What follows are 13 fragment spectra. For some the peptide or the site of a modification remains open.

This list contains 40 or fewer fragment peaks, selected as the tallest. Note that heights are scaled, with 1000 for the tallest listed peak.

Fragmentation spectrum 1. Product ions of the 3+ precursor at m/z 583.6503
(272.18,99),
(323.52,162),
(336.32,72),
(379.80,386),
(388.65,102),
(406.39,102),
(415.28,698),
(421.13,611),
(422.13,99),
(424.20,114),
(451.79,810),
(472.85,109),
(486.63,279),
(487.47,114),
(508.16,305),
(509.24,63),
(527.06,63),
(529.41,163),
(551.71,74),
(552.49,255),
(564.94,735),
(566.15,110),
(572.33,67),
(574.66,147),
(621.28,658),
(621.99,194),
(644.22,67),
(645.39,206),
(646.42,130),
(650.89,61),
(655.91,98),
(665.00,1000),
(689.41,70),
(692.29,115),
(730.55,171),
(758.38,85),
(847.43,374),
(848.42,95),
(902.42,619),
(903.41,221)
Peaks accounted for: {"y2 +PR": 272.18, "y3 +C(mmts)": 421.13, "y4 +S": 508.16, "y5 +L": 621.28, "y6 +A": 692.29, "y8 +PL": 902.42, "y8 2+": 451.79, "b4": 689.41, "b5 2+ +S": 388.65, "b6 +A": 847.43, "b6 2+": 424.20, "b7 2+ +P": 472.85, "b8 2+ +L": 529.41, "b9 2+ +A": 564.94, "b11 2+ +LS": 665.00, "b3-H2O": 572.33, "b5-H2O": 758.38, "b11-H2O 2+": 655.91, "b12-H2O 2+": 730.55, "y3 13C": 422.13, "y4 13C": 509.24, "b6 13C": 848.42, "y8 13C": 903.41}
Peptide call: (tmtpro)-TPSVSAPLALSC(mmts)PR
Probability: 0.99
Molecular formula: C69[13C]7H130N18[15N]2O22S2 | Monoisotopic mass: 1747.9286 Da | Mass error: +0.3 ppm | From protein: LIM domain-containing protein 1 (LIMD1, Q9UGP4) | Residues: 294-307 | Order not shown by the fragments: T1-V4, P13-R14

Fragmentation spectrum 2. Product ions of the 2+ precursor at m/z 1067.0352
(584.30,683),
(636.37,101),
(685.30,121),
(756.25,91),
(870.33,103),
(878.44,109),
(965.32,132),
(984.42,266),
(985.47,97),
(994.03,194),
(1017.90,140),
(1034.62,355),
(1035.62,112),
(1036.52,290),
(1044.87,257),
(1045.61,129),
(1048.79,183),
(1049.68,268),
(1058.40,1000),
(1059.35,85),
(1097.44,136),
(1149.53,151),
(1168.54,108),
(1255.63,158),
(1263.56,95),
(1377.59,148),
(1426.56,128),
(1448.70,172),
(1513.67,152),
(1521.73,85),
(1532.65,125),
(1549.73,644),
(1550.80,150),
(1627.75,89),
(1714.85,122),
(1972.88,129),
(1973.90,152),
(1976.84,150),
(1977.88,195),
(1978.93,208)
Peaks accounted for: {"y5": 584.30, "y6 +T": 685.30, "y7 +A": 756.25, "y8 +N": 870.33, "y9 +N": 984.42, "y10 +L": 1097.44, "y11 +A": 1168.54, "y12 +S": 1255.63, "y14 +GN": 1426.56, "y15 +S": 1513.67, "y16 +N": 1627.75, "y17 +S": 1714.85, "b6": 878.44, "b7 +S": 965.32, "b8 +A": 1036.52, "b9 +L": 1149.53, "b10 +N": 1263.56, "b11 +N": 1377.59, "b12 +A": 1448.70, "b13 +T": 1549.73, "b13-NH3": 1532.65, "a13": 1521.73, "prec-H2O 2+": 1058.40, "y9 13C": 985.47, "b13 13C": 1550.80}
Peptide call: (tmtpro)-NSNSGNSALNNATPNTPR
Probability: 0.99
Molecular formula: C79[13C]7H142N28[15N]2O33 | Monoisotopic mass: 2132.0531 Da | Mass error: +1.3 ppm | From protein: Myocardin-related transcription factor B (MRTFB, Q9ULH7) | Residues: 355-372 | Order not shown by the fragments: G5-N6, P14-R18

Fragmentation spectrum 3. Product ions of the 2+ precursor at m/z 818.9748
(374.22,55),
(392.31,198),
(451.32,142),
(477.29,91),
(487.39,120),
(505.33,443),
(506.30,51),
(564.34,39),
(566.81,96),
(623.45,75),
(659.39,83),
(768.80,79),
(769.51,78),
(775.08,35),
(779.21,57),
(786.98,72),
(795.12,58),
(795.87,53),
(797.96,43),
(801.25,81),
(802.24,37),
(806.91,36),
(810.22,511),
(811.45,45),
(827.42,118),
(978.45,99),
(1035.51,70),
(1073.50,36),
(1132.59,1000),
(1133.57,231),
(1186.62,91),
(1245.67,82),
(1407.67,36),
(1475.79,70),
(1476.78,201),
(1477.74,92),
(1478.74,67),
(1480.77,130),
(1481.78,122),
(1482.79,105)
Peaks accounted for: {"y1 +K(tmtpro)": 451.32, "y2 +L": 564.34, "y6": 978.45, "y7 +G": 1035.51, "y8 +P": 1132.59, "y8 2+": 566.81, "y9 +L": 1245.67, "y9 2+": 623.45, "b1 +(tmtpro)-S": 392.31, "b2 +L": 505.33, "b4 +PG": 659.39, "b6 +PA": 827.42, "b8 +PC(mmts)": 1073.50, "b9 +L": 1186.62, "b2-H2O": 487.39, "a2": 477.29, "prec-H2O 2+": 810.22, "b2 13C": 506.30, "y8 13C": 1133.57}
Peptide call: (tmtpro)-SLPGPAPC(mmts)LK(tmtpro)
Probability: 0.99
Molecular formula: C61[13C]14H127N13[15N]4O18S2 | Monoisotopic mass: 1635.9338 Da | Mass error: +0.8 ppm | From protein: AMP deaminase 2 (AMPD2, Q01433) | Residues: 46-55 | Order not shown by the fragments: P5-A6, P7-C8

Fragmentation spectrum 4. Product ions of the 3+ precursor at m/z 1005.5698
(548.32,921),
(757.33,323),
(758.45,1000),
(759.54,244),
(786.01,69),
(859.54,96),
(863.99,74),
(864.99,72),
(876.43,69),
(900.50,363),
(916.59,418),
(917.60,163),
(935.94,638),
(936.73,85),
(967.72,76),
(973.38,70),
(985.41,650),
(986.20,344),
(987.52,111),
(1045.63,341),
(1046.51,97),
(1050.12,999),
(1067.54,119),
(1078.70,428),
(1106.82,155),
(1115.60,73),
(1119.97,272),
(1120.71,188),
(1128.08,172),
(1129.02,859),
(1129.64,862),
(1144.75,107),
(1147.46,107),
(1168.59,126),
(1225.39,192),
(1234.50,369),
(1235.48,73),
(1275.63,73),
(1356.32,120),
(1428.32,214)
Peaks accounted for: {"y2 +PK(tmtpro)": 548.32, "y4 +PL": 758.45, "y5 +T": 859.54, "y6 +G": 916.59, "y7 +E": 1045.63, "y8 +V": 1144.75, "b9 2+": 757.33, "b12 2+ +TNA": 900.50, "b13 2+ +A": 935.94, "b14 2+ +V": 985.41, "b15 2+ +E": 1050.12, "b16 2+ +G": 1078.70, "b17 2+ +T": 1129.02, "b19 2+ +PL": 1234.50, "b17-H2O 2+": 1119.97, "b18-H2O 2+": 1168.59, "b19-H2O 2+": 1225.39, "y4 13C": 759.54, "y6 13C": 917.60, "y7 13C": 1046.51}
Peptide call: (tmtpro)-K(tmtpro)AIGGEFSDTNAAVEGTPLPK(tmtpro)
Probability: 0.90
Molecular formula: C116[13C]21H223N27[15N]6O41 | Monoisotopic mass: 3013.6906 Da | Mass error: -1.0 ppm | From protein: Transforming acidic coiled-coil-containing protein 1 (TACC1, O75410) | Residues: 241-261 | Order not shown by the fragments: K1-D9, T10-A12, P18-L19, P20-K21

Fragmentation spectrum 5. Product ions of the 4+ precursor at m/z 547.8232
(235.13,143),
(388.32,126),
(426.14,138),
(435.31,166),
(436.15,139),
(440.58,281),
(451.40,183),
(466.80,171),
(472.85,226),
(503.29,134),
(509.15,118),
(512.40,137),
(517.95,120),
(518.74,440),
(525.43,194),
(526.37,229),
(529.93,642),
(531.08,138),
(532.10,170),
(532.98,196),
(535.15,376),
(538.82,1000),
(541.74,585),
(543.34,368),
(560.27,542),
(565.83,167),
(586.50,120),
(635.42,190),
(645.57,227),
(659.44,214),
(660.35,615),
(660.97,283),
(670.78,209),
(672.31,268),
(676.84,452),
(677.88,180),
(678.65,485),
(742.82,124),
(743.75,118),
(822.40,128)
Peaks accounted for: {"y1 +K(tmtpro)": 451.40, "y3 +SP": 635.42, "b6 2+": 660.35, "b8 3+ +PH": 518.74, "y5 2+ or b5-H2O 2+": 435.31}
Peptide call: (tmtpro)-HTTENK(tmtpro)PHSPK(tmtpro)
Probability: 0.55

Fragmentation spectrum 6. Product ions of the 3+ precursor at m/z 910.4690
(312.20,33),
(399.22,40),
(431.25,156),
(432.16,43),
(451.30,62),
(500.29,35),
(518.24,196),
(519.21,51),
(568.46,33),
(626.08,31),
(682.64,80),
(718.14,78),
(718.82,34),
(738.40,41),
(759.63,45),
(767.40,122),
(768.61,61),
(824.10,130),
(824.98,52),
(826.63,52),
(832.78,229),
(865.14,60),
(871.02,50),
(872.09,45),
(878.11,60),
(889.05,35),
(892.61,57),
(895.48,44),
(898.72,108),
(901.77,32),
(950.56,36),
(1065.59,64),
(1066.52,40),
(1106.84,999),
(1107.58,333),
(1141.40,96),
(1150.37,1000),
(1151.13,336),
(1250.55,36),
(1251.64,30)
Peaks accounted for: {"y4": 431.25, "y5 +S": 518.24, "y6 +K(tmtpro)": 950.56, "y7 +D": 1065.59, "b9": 1250.55, "b10 2+ +I": 682.64, "b11 2+ +A": 718.14, "b13 2+ +TE": 832.78, "b15 2+ +DK(tmtpro)": 1106.84, "b16 2+ +S": 1150.37, "y5-H2O": 500.29, "b12-H2O 2+": 759.63, "b13-H2O 2+": 824.10, "b16-H2O 2+": 1141.40, "a8": 1107.58, "y4 13C": 432.16, "y5 13C": 519.21, "y7 13C": 1066.52, "b9 13C": 1251.64}
Peptide call: (tmtpro)-DSLGETDIDIATEDK(tmtpro)SPVDT
Probability: 0.90
Molecular formula: C103[13C]14H191N23[15N]4O46 | Monoisotopic mass: 2728.3788 Da | Mass error: +2.3 ppm | From protein: 3',5'-cyclic-AMP phosphodiesterase 4B (PDE4B, Q07343) | Residues: 717-736 | Order not shown by the fragments: D1-D9, T12-E13, P17-T20

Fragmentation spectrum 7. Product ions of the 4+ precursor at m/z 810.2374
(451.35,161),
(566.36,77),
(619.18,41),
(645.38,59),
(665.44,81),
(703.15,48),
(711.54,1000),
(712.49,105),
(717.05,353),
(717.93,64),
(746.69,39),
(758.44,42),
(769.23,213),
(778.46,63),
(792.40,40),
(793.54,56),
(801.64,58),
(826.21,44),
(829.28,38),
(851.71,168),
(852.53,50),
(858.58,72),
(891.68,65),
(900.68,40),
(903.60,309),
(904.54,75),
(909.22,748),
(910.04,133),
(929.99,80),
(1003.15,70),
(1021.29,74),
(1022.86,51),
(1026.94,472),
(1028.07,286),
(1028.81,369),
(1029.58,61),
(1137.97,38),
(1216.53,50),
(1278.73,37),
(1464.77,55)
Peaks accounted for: {"y1 +K(tmtpro)": 451.35, "y2 +D": 566.36, "y3 +V": 665.44, "y4 +I": 778.46, "y7 2+ +PNK(tmtpro)": 711.54, "y8 2+ +D": 769.23, "y11 2+ +PGD": 903.60, "b3 +(tmtpro)-NLL": 645.38, "b4 +I": 758.44, "b7 2+ +QNK(tmtpro)": 717.05, "b10 2+ +PGD": 851.71, "b11 2+ +D": 909.22, "b17 3+": 929.99}
Peptide call: (tmtpro)-NLLIQNK(tmtpro)PGDDPNK(tmtpro)IVDK(tmtpro)
Probability: 0.99
Molecular formula: C120[13C]28H249N29[15N]8O41 | Monoisotopic mass: 3236.9239 Da | Mass error: -1.0 ppm | From protein: Nuclear pore complex protein Nup214 (NUP214, P35658) | Residues: 66-83 | Order not shown by the fragments: N1-L3, Q5-K7, P8-D10, P12-K14

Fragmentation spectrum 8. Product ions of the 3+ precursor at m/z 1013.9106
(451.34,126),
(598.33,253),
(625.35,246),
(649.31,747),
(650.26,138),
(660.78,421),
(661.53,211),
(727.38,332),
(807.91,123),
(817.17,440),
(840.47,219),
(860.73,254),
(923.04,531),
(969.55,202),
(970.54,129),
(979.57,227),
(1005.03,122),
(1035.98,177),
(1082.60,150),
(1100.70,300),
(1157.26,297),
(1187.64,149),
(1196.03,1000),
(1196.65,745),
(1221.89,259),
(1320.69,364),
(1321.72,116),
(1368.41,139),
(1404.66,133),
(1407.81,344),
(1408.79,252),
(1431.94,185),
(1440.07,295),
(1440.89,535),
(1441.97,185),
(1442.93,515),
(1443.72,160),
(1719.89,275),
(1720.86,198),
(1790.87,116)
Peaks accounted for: {"y1 +K(tmtpro)": 451.34, "y2 +F": 598.33, "y3 +E": 727.38, "y4 +I": 840.47, "y5 +E": 969.55, "y6 +L": 1082.60, "y9 +PDI": 1407.81, "y12 +PNT": 1719.89, "y12 2+": 860.73, "y13 +A": 1790.87, "y16 2+ +PAK(tmtpro)": 1196.03, "b3 +(tmtpro)-TQD": 649.31, "b6 2+ +PAK(tmtpro)": 625.35, "b7 +A": 1320.69, "b7 2+": 660.78, "b10 2+ +PNT": 817.17, "b12 2+ +PD": 923.04, "b13 2+ +I": 979.57, "b14 2+ +L": 1035.98, "b15 2+ +E": 1100.70, "b16 2+ +I": 1157.26, "b17 2+ +E": 1221.89, "b10-H2O 2+": 807.91, "y16-NH3 2+ or y16-H2O 2+": 1187.64, "b3 13C": 650.26, "y5 13C": 970.54, "b7 13C": 1321.72, "y9 13C": 1408.79, "y12 13C": 1720.86}
Peptide call: (tmtpro)-TQDPAK(tmtpro)APNTPDILEIEFK(tmtpro)
Probability: 0.99
Molecular formula: C119[13C]21H226N26[15N]6O41 | Monoisotopic mass: 3038.7110 Da | Mass error: -0.3 ppm | From protein: Argininosuccinate synthase (ASS1, P00966) | Residues: 210-228 | Order not shown by the fragments: T1-D3, P4-K6, P8-T10, P11-D12

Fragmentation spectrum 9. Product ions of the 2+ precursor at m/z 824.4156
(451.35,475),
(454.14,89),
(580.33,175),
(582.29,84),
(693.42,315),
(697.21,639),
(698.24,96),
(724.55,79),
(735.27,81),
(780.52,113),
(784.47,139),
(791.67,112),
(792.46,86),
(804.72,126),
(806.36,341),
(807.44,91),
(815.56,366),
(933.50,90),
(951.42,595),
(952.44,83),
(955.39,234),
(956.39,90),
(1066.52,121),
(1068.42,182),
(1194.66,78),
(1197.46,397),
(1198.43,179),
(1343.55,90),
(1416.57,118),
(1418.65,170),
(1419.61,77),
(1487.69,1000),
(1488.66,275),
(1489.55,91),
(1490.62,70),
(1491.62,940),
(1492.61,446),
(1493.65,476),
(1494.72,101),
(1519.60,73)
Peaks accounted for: {"y1 +K(tmtpro)": 451.35, "y2 +E": 580.33, "y3 +L": 693.42, "y5 +EE": 951.42, "y6 +D": 1066.52, "y7 +Q": 1194.66, "b1 +(tmtpro)-C(mmts)": 454.14, "b2 +Q": 582.29, "b3 +D": 697.21, "b5 +EE": 955.39, "b6 +L": 1068.42, "b7 +E": 1197.46, "y5-H2O": 933.50, "prec-H2O 2+": 815.56, "b3 13C": 698.24, "y5 13C": 952.44, "b5 13C": 956.39, "b7 13C": 1198.43}
Peptide call: (tmtpro)-C(mmts)QDEELEK(tmtpro)
Probability: 0.99
Molecular formula: C56[13C]14H116N12[15N]4O24S2 | Monoisotopic mass: 1646.8141 Da | Mass error: +1.6 ppm | Order not shown by the fragments: none

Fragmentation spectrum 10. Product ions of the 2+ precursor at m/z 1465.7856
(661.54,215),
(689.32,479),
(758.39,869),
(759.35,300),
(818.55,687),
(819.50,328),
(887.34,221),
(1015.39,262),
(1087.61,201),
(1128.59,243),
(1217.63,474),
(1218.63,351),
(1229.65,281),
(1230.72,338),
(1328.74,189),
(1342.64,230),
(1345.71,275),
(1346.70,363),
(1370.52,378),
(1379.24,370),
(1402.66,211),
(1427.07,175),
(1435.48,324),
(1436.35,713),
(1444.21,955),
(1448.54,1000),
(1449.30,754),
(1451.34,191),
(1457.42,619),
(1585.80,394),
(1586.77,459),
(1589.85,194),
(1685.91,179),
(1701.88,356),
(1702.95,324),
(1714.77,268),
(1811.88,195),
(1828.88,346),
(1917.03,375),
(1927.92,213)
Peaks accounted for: {"y7": 758.39, "y8 +E": 887.34, "y9 +Q": 1015.39, "y10 +L": 1128.59, "y11 +T": 1229.65, "y12 +I": 1342.64, "y14 +GW": 1585.80, "b3 +(tmtpro)-RVE": 689.32, "b4 +E": 818.55, "b8": 1217.63, "b9 +Q": 1345.71, "b10 +G": 1402.66, "b12 +WI": 1701.88, "b9-NH3": 1328.74, "a3": 661.54, "y7 13C": 759.35, "b4 13C": 819.50, "b8 13C": 1218.63, "y14 13C": 1586.77, "b12 13C": 1702.95}
Peptide call: (tmtpro)-RVEESVVNQGWITLQEAGINLDR
Probability: 0.99
Molecular formula: C121[13C]7H209N35[15N]2O41 | Monoisotopic mass: 2929.5582 Da | Mass error: -0.5 ppm | From protein: Bifunctional ligase/repressor BirA (birA, P06709) | Residues: 213-235 | Order not shown by the fragments: R1-E3, S5-N8, A17-R23

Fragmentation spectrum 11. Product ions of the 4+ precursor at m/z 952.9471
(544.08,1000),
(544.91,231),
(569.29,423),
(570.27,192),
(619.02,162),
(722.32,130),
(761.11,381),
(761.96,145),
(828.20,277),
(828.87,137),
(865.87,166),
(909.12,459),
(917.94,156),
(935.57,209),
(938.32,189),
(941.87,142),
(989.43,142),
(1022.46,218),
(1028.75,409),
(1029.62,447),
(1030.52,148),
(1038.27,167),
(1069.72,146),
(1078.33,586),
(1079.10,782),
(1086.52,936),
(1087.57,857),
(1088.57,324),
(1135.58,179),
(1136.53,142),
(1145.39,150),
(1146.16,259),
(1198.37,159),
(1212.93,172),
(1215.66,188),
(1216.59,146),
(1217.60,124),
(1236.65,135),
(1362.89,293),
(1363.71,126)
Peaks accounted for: {"y6": 722.32, "y9 +PAV": 989.43, "y10 +P": 1086.52, "y10 2+": 544.08, "y11 +E": 1215.66, "y16 2+": 828.20, "y21 2+": 1145.39, "b7": 1022.46, "b8 +L": 1135.58, "b9 +T": 1236.65, "b9 2+": 619.02, "b12 2+ +GQV": 761.11, "b16 2+": 1028.75, "b17 2+ +V": 1078.33, "b8 13C": 1136.53, "y11 13C": 1216.59}
Peptide call: (tmtpro)-GTTEDDVLTGQVEEQC(mmts)VPAAEAEPPAVSETTER
Probability: 0.90
Molecular formula: C151[13C]7H255N39[15N]2O63S2 | Monoisotopic mass: 3807.7627 Da | Mass error: -0.9 ppm | From protein: Protein TASOR (TASOR, Q9UK61) | Residues: 987-1019 | Order not shown by the fragments: G1-V7, G10-V12, E13-C16, P18-A22, P25-V27, S28-R33

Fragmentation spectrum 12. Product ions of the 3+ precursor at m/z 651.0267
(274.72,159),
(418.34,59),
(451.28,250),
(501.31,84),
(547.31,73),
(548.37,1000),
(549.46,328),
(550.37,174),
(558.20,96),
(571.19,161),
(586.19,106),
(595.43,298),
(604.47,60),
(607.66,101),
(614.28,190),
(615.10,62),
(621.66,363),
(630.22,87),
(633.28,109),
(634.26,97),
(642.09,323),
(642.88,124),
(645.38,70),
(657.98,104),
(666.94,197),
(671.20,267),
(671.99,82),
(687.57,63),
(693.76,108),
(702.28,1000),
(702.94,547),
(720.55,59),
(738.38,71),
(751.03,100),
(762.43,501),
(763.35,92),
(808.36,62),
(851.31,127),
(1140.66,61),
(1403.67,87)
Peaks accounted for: {"y1 +K(tmtpro)": 451.28, "y2 +P": 548.37, "y2 2+": 274.72, "y8 2+": 595.43, "b1 +(tmtpro)-I": 418.34, "b5": 762.43, "b10 2+": 666.94, "b11 +A": 1403.67, "b11 2+": 702.28, "b12 2+ +P": 751.03, "y8-H2O 2+": 586.19, "b10-H2O 2+": 657.98, "prec-H2O 3+": 645.38, "y2 13C": 549.46, "b5 13C": 763.35}
Peptide call: (tmtpro)-IGSSLPQDDDAPK(tmtpro)
Probability: 0.90
Molecular formula: C72[13C]14H141N17[15N]4O29 | Monoisotopic mass: 1950.0555 Da | Mass error: +1.4 ppm | From protein: Transforming acidic coiled-coil-containing protein 2 (TACC2, O95359) | Residues: 2531-2543 | Order not shown by the fragments: G2-L5, P6-D10

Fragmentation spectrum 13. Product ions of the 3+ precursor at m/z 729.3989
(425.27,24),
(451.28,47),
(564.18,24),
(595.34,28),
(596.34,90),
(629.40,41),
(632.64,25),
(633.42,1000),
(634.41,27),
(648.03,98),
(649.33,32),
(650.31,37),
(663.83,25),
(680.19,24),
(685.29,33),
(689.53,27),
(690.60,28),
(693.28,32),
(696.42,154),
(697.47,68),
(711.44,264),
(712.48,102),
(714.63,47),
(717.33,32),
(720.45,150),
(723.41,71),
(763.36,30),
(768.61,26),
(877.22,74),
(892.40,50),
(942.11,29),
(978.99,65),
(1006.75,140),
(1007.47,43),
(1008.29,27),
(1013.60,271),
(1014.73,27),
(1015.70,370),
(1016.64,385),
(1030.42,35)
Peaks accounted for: {"y8 2+": 648.03, "y12 2+": 877.22, "b3 +(tmtpro)-ESE": 650.31, "b4 +I": 763.36, "b5 +E": 892.40, "b11 2+": 942.11, "b12 2+ +E": 1006.75}
Peptide call: (tmtpro)-ESEIETNTELK(tmtpro)ER
Probability: 0.90
Molecular formula: C80[13C]14H158N20[15N]4O34 | Monoisotopic mass: 2185.1723 Da | Mass error: +1.2 ppm | From protein: Zinc finger protein 318 (ZNF318, Q5VUA4) | Residues: 1772-1784 | Order not shown by the fragments: S2-E3, T6-K11

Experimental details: Source species: Homo sapiens. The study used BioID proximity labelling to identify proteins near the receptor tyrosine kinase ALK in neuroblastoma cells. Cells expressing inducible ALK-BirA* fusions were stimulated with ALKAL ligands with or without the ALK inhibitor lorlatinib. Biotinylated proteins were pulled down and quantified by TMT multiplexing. Conditions of this sample: strain: neuroblastoma cell line expressing inducible ALK-BirA*; material: cells; extract: streptavidin pull-down of biotinylated proteins. The protease here was trypsin. Data were collected with CID fragmentation on Orbitrap Fusion Lumos. The fragment scans are low resolution (about ±0.5 m/z).